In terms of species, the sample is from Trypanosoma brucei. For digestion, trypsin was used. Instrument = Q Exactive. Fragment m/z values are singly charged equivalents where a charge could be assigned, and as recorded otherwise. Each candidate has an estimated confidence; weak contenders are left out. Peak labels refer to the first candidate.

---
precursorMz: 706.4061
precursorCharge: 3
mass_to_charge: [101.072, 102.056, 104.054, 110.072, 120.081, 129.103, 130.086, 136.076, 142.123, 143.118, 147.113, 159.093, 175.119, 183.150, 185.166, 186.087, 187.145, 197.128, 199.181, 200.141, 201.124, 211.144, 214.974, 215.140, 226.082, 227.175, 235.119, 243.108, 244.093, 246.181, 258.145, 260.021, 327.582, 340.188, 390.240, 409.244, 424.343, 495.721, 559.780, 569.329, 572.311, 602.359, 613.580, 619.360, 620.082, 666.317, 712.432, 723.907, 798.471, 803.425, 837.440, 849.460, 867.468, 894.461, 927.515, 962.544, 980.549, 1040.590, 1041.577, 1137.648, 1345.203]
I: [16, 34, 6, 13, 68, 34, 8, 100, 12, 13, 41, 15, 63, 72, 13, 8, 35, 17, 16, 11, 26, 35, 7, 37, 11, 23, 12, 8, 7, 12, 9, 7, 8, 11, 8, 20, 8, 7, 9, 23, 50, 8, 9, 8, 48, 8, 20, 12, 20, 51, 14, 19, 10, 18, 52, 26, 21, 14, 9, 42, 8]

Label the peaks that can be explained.
147.113,y1
246.181,y2
409.244,y3
572.311,y4
798.471,y6
927.515,y7
1040.590,y8
1137.648,y9
569.329,y9++
215.140,b2
619.360,b6
867.468,b8
980.549,b9
129.103,y1-H2O
130.086,y1-NH3
197.128,b2-H2O
849.460,b8-H2O
962.544,b9-H2O
187.145,a2
183.150,int. LP-CO
199.181,int. LL-CO
201.124,int. TV
211.144,int. LP
227.175,int. LL
235.119,int. PH
340.188,int. PLE
390.240,int. LLY
102.056,imm E
110.072,imm H
120.081,imm F
136.076,imm Y

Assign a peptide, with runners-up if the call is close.
* LTVPHAFTLPLELLYYVK: 99%

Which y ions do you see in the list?
y1, y2, y3, y4, y6, y7, y8 and y9.

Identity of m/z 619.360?
The ion b6 accounts for m/z 619.360: the first 6 residues (LTVPHA), charge 1+.

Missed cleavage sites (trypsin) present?
Zero.

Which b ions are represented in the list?
b2, b6, b8 and b9.